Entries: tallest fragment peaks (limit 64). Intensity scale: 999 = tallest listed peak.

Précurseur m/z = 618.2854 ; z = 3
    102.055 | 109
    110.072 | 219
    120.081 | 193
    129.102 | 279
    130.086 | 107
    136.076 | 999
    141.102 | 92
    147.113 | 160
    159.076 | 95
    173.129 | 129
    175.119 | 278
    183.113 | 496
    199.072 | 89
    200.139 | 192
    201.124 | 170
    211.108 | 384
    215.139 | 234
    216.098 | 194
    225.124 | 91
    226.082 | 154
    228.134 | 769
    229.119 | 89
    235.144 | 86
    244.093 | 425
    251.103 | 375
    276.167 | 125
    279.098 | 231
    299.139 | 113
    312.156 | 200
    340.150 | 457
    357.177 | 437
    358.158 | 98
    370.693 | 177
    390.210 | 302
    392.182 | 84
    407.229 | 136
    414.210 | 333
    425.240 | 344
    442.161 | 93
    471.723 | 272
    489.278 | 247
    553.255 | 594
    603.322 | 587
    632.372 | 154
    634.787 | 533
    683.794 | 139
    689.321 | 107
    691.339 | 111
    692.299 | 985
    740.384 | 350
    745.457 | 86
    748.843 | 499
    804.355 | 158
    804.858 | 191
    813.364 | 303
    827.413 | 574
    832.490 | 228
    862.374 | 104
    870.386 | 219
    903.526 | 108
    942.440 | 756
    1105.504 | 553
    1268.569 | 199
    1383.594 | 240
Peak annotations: 175.119 y1 +R, 276.167 y2 +T, 390.210 y3 +N, 489.278 y4 +V, 603.322 y5 +N, 740.384 y6 +H, 370.693 y6++, 827.413 y7 +S, 414.210 y7++, 942.440 y8 +D, 471.723 y8++, 1105.504 y9 +Y, 553.255 y9++, 1268.569 y10 +Y, 634.787 y10++, 1383.594 y11 +D, 692.299 y11++, 748.843 y12++ +L, 813.364 y13++ +E, 870.386 y14++ +N, 228.134 b2 +LN, 357.177 b3 +E, 683.794 y11-NH3++, 804.355 y13-H2O++, 804.858 y13-NH3++, 211.108 b2-NH3, 340.150 b3-NH3, 200.139 a2, 201.124 int(LD-CO), 216.098 int(NT), 226.082 int(NE-H2O), 229.119 int(LD), 244.093 int(NE), 251.103 int(DY-CO), 279.098 int(DY), 392.182 int(LDY), 442.161 int(DYY), 102.055 immonium E, 110.072 immonium H, 136.076 immonium Y
Hits:
1) LNELDYYDSHNVNTR - 0.99
Elemental formula: C79H117N23O29
Monoisotopic mass: 1851.8388 Da
Share of listed intensity explained: 78%
Bond coverage: 14 of 14
Organism: Homo sapiens
Precursor neutral mass: 1851.834 Da
Residues the ladder does not order: none

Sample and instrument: Biological source: Homo sapiens. Sample details: material: saliva; clinical group: healthy; fraction: 1. The spectra were recorded with HCD fragmentation.